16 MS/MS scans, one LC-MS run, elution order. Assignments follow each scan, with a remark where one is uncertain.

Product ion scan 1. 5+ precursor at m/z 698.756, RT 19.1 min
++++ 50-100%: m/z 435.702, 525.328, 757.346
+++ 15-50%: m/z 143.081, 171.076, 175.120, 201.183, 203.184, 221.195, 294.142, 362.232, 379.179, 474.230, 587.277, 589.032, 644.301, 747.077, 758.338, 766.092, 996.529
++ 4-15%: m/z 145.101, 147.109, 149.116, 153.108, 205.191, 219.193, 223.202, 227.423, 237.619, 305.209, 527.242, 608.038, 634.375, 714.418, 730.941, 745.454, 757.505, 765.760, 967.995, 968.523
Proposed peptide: [iTRAQ8plex]-GYRIQTVSFAGEPLPQNSSMERAFSWAR
Estimated probability: 0.35
Also possible: something else, 0.65
Fragment ions: 175.120 = y1; 362.232 = b1

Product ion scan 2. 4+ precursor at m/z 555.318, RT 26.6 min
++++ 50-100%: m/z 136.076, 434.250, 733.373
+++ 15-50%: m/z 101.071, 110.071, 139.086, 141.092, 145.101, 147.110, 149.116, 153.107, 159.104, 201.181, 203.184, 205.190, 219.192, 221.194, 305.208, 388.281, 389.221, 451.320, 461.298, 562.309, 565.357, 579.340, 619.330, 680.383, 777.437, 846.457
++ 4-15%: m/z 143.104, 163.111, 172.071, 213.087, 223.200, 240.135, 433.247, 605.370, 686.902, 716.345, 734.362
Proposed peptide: [iTRAQ8plex]-EQGNIYK[iTRAQ8plex]PN[Deamidated]NK[iTRAQ8plex]
Estimated probability: 0.98
Also possible: -
Molecular formula: C77[13C]21H160N25[15N]3O29
Calculated monoisotopic mass: 2217.2522 Da
Fragment ions: 101.071 = immonium Q; 136.076 = immonium Y; 172.071 = internal GN; 213.087 = internal PN[Deamidated]; 305.208 = intact tag; 389.221 = y4(2+); 434.250 = b1; 562.309 = b2; 565.357 = y2; 605.370 = y5(2+); 619.330 = b3; 680.383 = y3; 686.902 = y6(2+); 716.345 = b4-NH3; 733.373 = b4; 777.437 = y4; 846.457 = b5

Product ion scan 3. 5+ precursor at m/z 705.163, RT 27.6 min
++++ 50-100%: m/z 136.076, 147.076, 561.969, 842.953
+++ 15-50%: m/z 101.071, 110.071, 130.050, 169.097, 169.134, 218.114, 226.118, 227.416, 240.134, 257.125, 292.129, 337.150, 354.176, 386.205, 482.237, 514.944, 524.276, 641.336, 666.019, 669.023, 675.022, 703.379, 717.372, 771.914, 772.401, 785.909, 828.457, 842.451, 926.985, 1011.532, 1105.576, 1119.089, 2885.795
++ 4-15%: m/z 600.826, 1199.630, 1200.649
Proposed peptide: [iTRAQ8plex]-RPQEQQQPHHIPASTPVYQQPQQQPAAQ
Estimated probability: 0.90
Also possible: -
Molecular formula: C146[13C]7H237N48[15N]O47
Calculated monoisotopic mass: 3520.7867 Da
Specificity: one end was not made by the enzyme
Fragment ions: 101.071 = immonium Q; 110.071 = immonium H; 130.050 = y1-NH3; 136.076 = immonium Y; 147.076 = y1; 169.097 = internal PA; 218.114 = y2; 226.118 = internal PQ; 240.134 = internal PAA; 257.125 = internal QQ; 292.129 = internal YQ; 354.176 = internal QQP; 386.205 = y4; 482.237 = internal QQQP; 524.276 = b10(3+); 561.969 = b11(3+); 717.372 = b9(2+); 785.909 = b10(2+); 842.451 = b11(2+); 842.953 = b11(2+) 13C; 1011.532 = b15-H2O(2+); 1199.630 = b7

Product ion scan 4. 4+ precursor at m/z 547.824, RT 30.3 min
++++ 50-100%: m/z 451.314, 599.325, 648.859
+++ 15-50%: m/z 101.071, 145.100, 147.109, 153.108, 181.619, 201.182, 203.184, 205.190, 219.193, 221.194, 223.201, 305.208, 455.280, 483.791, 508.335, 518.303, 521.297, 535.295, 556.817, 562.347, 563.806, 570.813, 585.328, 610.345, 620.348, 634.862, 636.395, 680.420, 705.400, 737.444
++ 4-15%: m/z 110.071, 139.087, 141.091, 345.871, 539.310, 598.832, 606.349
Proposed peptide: [iTRAQ8plex]-GK[iTRAQ8plex]D[Carbamidomethyl]C[Carbamidomethyl]AVIVTQK[iTRAQ8plex]
Estimated probability: 0.70
Also possible: something else, 0.30
Fragment ions: 101.071 = immonium Q; 305.208 = intact tag; 451.314 = y1; 483.791 = b3(2+); 562.347 = y2-NH3; 563.806 = b4(2+); 599.325 = b5(2+); 648.859 = b6(2+); 680.420 = y3; 705.400 = b7(2+)

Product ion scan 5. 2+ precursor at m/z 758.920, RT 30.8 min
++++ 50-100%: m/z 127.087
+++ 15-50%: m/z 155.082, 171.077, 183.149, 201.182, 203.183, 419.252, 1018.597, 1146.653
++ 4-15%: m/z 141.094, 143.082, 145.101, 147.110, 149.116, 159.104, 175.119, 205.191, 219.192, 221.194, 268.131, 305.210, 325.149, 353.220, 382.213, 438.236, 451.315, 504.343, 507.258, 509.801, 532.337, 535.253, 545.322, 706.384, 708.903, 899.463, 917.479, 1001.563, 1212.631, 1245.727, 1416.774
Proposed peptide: [iTRAQ8plex]-NLC[Propionamide]ASAMK[iTRAQ8plex]
Estimated probability: 0.35
Also possible: something else, 0.65
Fragment ions: 305.210 = intact tag; 419.252 = b1; 451.315 = y1; 504.343 = a2; 532.337 = b2; 706.384 = b3; 917.479 = b6-H2O

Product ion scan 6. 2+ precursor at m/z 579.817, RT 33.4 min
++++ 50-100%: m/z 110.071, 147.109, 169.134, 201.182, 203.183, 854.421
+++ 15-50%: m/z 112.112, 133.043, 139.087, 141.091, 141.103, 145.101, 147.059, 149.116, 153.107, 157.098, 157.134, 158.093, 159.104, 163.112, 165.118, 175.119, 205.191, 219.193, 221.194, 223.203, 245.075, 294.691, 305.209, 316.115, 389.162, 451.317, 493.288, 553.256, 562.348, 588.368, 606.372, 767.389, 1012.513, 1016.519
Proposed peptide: [iTRAQ8plex]-STLFC[Propionamide]GR
Estimated probability: 0.40
Also possible: something else, 0.60
Fragment ions: 158.093 = y1-NH3; 175.119 = y1; 389.162 = y3-NH3; 493.288 = b2; 553.256 = y4; 588.368 = b3-H2O; 606.372 = b3; 767.389 = y6

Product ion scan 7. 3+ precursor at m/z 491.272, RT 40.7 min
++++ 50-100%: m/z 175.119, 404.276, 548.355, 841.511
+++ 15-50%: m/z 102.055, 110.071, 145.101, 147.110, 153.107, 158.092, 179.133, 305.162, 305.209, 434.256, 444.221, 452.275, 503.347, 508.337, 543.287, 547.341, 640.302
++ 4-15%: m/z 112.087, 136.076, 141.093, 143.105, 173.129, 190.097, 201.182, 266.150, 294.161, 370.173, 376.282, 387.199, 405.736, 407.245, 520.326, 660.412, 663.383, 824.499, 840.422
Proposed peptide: [iTRAQ8plex]-VVESLD[Dehydrated]VGPDR
Estimated probability: 0.85
Also possible: [iTRAQ8plex]-VVES[Dehydrated]LDVGPDR, 0.05
Same sequence; the site is what is uncertain.
Molecular formula: C57[13C]7H106N17[15N]O21
Calculated monoisotopic mass: 1470.7985 Da
Fragment ions, taking the likeliest candidate: 102.055 = immonium E; 112.087 = immonium R-NH3; 158.092 = y1-NH3; 175.119 = y1; 370.173 = y3-NH3; 376.282 = a1; 387.199 = y3; 404.276 = b1; 444.221 = y4; 503.347 = b2; 543.287 = y5; 640.302 = y6; 840.422 = y8

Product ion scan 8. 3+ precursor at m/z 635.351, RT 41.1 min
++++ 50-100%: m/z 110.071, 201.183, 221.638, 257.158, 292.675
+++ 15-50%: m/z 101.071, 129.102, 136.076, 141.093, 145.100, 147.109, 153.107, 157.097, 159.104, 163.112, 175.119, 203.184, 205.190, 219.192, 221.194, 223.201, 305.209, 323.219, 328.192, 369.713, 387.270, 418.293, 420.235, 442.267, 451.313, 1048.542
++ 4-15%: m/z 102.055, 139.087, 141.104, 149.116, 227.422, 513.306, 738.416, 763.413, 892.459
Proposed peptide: [iTRAQ8plex]-HAAATVGVENFDIVR isolated at M+1
Estimated probability: 0.99
Also possible: -
Molecular formula: C77[13C]7H135N24[15N]O25
Calculated monoisotopic mass: 1902.0266 Da
Protein's organism: Capra hircus
Fragment ions: 102.055 = immonium E; 110.071 = immonium H; 129.102 = internal VG-CO; 157.097 = internal VG; 175.119 = y1; 221.638 = b1(2+); 257.158 = b2(2+); 292.675 = b3(2+); 305.209 = intact tag; 328.192 = b4(2+); 369.713 = b5-H2O(2+); 387.270 = y3; 442.267 = b1; 513.306 = b2; 738.416 = b5-H2O; 763.413 = y6; 892.459 = y7; 1048.542 = y9

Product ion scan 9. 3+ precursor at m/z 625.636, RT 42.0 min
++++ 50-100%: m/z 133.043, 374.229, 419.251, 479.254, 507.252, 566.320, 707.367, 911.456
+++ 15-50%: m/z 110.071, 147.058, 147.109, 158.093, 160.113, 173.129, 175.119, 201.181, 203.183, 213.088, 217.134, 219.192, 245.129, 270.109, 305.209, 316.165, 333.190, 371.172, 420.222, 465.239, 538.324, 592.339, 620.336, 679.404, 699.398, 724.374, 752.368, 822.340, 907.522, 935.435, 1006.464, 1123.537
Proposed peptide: [iTRAQ8plex]-C[Propionamide]LC[Carbamidomethyl]PDGFSLSSTGR
Estimated probability: 0.90
Also possible: -
Molecular formula: C71[13C]7H127N22[15N]O26S2
Calculated monoisotopic mass: 1873.8969 Da
Fragment ions: 133.043 = immonium C(cam); 158.093 = y1-NH3; 175.119 = y1; 213.088 = internal PD; 270.109 = internal PDG; 316.165 = y3-NH3; 333.190 = y3; 371.172 = internal LC[Carbamidomethyl]P; 420.222 = y4; 479.254 = b1; 507.252 = y5; 592.339 = b2; 620.336 = y6; 707.367 = y7; 724.374 = a3; 752.368 = b3; 911.456 = y9; 1123.537 = y11

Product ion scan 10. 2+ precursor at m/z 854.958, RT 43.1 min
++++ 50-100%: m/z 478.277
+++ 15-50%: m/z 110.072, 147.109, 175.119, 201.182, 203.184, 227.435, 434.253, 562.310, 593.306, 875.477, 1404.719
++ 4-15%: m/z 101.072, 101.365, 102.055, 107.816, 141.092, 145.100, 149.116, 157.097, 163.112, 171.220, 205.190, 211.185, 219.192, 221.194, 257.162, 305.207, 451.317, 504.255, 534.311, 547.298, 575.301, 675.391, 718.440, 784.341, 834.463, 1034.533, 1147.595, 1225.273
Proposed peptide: [iTRAQ8plex]-EQLAELQN[Deamidated]GFVR
Estimated probability: 0.99
Also possible: -
Molecular formula: C68[13C]7H121N20[15N]O24
Calculated monoisotopic mass: 1707.9099 Da
Fragment ions: 101.072 = immonium Q; 102.055 = immonium E; 175.119 = y1; 257.162 = y2-NH3; 434.253 = b1; 478.277 = y4; 534.311 = a2; 562.310 = b2; 593.306 = y5; 675.391 = b3; 834.463 = y7; 875.477 = b5; 1034.533 = y9; 1147.595 = y10

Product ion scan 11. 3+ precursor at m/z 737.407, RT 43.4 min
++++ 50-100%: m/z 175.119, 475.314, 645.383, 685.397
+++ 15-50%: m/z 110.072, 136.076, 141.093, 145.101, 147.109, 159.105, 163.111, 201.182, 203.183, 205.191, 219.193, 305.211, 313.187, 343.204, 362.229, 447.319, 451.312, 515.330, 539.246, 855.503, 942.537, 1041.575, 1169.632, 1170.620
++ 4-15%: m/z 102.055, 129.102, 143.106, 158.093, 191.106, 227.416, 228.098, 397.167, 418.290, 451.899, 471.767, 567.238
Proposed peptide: [iTRAQ8plex]-GLP[Oxidation]GPP[Oxidation]GEAGVSGLP[Oxidation]GGIGLR
Estimated probability: 0.35
Also possible: something else, 0.65
Fragment ions: 102.055 = immonium E; 158.093 = y1-NH3; 175.119 = y1; 228.098 = internal P[Oxidation]GG; 305.211 = intact tag; 343.204 = y7(2+); 362.229 = b1; 447.319 = a2; 471.767 = y10(2+); 475.314 = b2; 515.330 = y5; 567.238 = internal P[Oxidation]GPP[Oxidation]GE; 645.383 = b4; 685.397 = y7; 855.503 = b6; 942.537 = y10; 1169.632 = b10

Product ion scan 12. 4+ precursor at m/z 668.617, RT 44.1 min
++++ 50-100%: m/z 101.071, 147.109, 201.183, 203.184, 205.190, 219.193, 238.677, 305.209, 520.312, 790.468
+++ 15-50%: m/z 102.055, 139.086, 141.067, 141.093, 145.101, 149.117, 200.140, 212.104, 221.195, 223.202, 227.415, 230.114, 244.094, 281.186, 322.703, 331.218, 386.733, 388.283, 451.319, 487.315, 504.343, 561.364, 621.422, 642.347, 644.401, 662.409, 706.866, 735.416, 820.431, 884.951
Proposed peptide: K[iTRAQ8plex]AGTQIENIEEDFRDGLK[iTRAQ8plex]
Estimated probability: 0.99
Also possible: -
Molecular formula: C102[13C]14H191N31[15N]2O38
Calculated monoisotopic mass: 2670.4438 Da
Fragment ions: 101.071 = immonium Q; 102.055 = immonium E; 212.104 = internal AGT-H2O; 230.114 = internal AGT; 281.186 = b3(2+); 305.209 = intact tag; 322.703 = b4-H2O(2+); 386.733 = b5-H2O(2+); 451.319 = y1; 487.315 = b2-NH3; 504.343 = b2; 520.312 = y6(2+); 561.364 = b3; 621.422 = y3; 642.347 = y8(2+); 644.401 = b4-H2O; 662.409 = b4; 706.866 = y9(2+); 790.468 = b5; 820.431 = y11(2+); 884.951 = y12(2+)

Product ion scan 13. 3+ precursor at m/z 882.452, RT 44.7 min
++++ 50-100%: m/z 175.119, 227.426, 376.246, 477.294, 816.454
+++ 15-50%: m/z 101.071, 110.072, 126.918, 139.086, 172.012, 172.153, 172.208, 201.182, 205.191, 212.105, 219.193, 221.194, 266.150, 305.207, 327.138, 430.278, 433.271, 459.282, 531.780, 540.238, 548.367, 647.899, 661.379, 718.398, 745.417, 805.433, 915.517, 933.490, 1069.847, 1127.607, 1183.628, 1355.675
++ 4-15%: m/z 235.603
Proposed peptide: [iTRAQ8plex]-ATPSGSQQEVGDGPNVASVEAALR isolated at M+1
Estimated probability: 0.98
Also possible: -
Molecular formula: C103[13C]7H182N33[15N]O41
Calculated monoisotopic mass: 2643.3407 Da
Fragment ions: 101.071 = immonium Q; 175.119 = y1; 376.246 = b1; 430.278 = y4; 459.282 = b2-H2O; 477.294 = b2; 661.379 = b4; 718.398 = b5; 745.417 = y7; 805.433 = b6; 816.454 = y8; 915.517 = y9; 933.490 = b7; 1183.628 = y12; 1355.675 = y14

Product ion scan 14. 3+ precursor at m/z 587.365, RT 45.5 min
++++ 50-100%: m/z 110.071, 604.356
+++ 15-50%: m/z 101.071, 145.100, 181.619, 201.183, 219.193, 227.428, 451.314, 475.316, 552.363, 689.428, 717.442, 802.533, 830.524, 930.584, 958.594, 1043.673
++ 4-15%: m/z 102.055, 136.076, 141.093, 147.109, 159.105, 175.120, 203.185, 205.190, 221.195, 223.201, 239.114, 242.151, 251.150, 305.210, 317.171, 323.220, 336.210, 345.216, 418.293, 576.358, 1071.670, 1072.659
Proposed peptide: [iTRAQ8plex]-LE[Carbamidomethyl]ILQIHTK[iTRAQ8plex]
Estimated probability: 0.70
Also possible: something else, 0.30
Fragment ions: 101.071 = immonium Q; 110.071 = immonium H; 239.114 = internal HT; 242.151 = internal LQ; 251.150 = internal IH; 305.210 = intact tag; 336.210 = y3-H2O(2+); 345.216 = y3(2+); 418.293 = b1; 451.314 = y1; 552.363 = y2; 576.358 = a2; 604.356 = b2; 689.428 = y3; 717.442 = b3; 802.533 = a4; 830.524 = b4; 930.584 = y5; 958.594 = b5; 1043.673 = a6; 1071.670 = b6

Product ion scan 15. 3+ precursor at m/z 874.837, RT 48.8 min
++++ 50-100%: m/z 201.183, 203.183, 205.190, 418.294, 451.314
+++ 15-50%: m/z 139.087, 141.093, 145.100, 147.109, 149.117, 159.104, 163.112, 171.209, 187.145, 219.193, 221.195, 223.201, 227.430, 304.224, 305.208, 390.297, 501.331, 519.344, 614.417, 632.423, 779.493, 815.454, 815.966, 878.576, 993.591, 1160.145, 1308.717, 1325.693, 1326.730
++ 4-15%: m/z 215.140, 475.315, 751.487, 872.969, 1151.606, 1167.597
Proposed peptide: [iTRAQ8plex]-LTLFVN[Deamidated]GQPRPLESSQVK[iTRAQ8plex]
Estimated probability: 0.90
Also possible: -
Molecular formula: C104[13C]14H196N30[15N]2O34
Calculated monoisotopic mass: 2621.5002 Da
Protein's organism: Capra hircus
Fragment ions: 305.208 = intact tag; 390.297 = a1; 418.294 = b1; 451.314 = y1; 501.331 = b2-H2O; 519.344 = b2; 614.417 = b3-H2O; 632.423 = b3; 779.493 = b4; 815.454 = y12(2+); 872.969 = y13(2+); 878.576 = b5; 993.591 = b6

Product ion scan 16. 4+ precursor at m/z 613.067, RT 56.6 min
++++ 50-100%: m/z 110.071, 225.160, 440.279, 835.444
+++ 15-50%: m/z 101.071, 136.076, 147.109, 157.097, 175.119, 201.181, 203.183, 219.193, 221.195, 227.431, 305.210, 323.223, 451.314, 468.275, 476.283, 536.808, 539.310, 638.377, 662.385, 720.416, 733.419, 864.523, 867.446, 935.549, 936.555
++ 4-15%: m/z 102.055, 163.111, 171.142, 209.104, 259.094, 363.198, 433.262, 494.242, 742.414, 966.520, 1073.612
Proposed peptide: [iTRAQ8plex]-YAVNDVQYTDEIASVLTSR isolated at M+1
Estimated probability: 0.95
Also possible: -
Molecular formula: C100[13C]7H170N27[15N]O37
Calculated monoisotopic mass: 2447.2487 Da
Fragment ions: 101.071 = immonium Q; 102.055 = immonium E; 136.076 = immonium Y; 175.119 = y1; 305.210 = intact tag; 363.198 = y3; 440.279 = a1; 468.275 = b1; 476.283 = y4; 539.310 = b2; 638.377 = b3; 662.385 = y6; 733.419 = y7; 867.446 = b5; 966.520 = b6

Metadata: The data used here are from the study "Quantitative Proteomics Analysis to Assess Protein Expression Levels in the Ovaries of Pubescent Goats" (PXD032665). The biological material was derived from Capra hircus. Sample conditions: strain: Anhui white goat; material: ovary; itraq mix: prepubertal and pubertal ovaries. Proteins were digested with trypsin. Instrument used: Q Exactive HF.